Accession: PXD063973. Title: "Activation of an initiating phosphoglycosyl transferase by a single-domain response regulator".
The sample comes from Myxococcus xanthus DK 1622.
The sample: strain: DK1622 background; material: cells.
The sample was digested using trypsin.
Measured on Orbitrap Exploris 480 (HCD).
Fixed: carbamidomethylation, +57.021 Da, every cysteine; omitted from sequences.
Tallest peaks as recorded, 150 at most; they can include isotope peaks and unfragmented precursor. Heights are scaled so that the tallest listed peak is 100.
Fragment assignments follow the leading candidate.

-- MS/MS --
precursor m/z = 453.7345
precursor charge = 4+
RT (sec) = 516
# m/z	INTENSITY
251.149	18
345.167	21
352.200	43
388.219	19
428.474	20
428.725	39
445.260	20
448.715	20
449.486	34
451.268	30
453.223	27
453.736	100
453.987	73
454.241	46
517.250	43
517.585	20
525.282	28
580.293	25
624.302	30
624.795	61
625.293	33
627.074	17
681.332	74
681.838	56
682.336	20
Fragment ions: y10+++ (345.167); b3 (352.200); y4 (388.219); y16++++ (428.474); y16++++ M+1 (428.725); y9++ (448.715); p-NH3++++ (449.486); b4 (451.268); p++++ (453.736); p++++ M+1 (453.987); p++++ M+2 (454.241); y10++ (517.250); y5 (525.282); b11++ (580.293); y12++ (624.795); y12++ M+1 (625.293); y13++ (681.332); y13++ M+1 (681.838); y13++ M+2 (682.336)
Candidate peptides:
#1 THLVISQHGDAQHGSPK [very high]
Calculated monoisotopic mass: 1810.9074 Da | Mass error: +0.8 ppm | Share of listed intensity explained: 86% | Source protein: OB-fold nucleic acid binding domain protein (MXAN_2808, Q1D8J8) | Residues: 288-304 | Species: Myxococcus xanthus | Order not fixed by the main ion series: H2-L3, S6-Q7, G9-A11, G14-K17